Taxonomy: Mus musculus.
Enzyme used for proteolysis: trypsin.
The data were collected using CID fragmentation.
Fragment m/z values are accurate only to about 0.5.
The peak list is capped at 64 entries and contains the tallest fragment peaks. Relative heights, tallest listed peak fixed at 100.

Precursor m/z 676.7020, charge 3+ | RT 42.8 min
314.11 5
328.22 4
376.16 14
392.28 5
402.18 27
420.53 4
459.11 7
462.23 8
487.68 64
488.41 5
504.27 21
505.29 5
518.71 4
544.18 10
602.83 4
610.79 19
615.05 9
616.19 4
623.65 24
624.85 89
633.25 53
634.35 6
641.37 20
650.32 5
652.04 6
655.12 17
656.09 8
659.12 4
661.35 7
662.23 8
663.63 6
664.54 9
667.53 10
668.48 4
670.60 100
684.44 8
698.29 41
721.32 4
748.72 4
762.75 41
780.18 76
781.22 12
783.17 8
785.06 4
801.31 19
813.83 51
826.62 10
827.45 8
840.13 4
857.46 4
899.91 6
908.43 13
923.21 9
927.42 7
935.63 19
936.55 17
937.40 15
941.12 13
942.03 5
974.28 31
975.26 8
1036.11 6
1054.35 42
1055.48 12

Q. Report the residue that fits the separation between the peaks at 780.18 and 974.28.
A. The distance between the peaks is 194.10, which fits the residue mass of histidine (H) with carbamidomethylation, 194.08.

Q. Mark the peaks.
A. 376.16 [y_1]; 504.27 [y_2]; 633.25 [y_3]; 780.18 [y_4]; 974.28 [y_5]; 487.68 [y_5++]; 544.18 [y_6++]; 623.65 [y_8++]; 813.83 [y_12++]; 402.18 [b_2]; 459.11 [b_3]; 655.12 [b_5]; 783.17 [b_6]; 840.13 [b_7]; 420.53 [b_7++]; 941.12 [b_8]; 1054.35 [b_9]; 624.85 [b_10++]; 698.29 [b_11++]; 762.75 [b_12++]; 826.62 [b_13++]; 923.21 [b_8-H2O]; 462.23 [b_8-H2O++]; 670.60 [precursor-H2O+++]; 505.29 [y_2 isotope]; 634.35 [y_3 isotope]; 656.09 [b_5 isotope]; 781.22 [y_4 isotope]; 942.03 [b_8 isotope]; 975.26 [y_5 isotope]; 1055.48 [b_9 isotope]

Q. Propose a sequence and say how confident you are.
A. [TMT6plex]-GDGPVQGTIH[Carbamidomethyl]FEQK[TMT6plex] 90%

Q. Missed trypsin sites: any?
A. It has none.

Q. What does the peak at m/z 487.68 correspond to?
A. The peak at m/z 487.68 comes from y_5++, that is, the last 5 residues (HFEQK), charge 2+.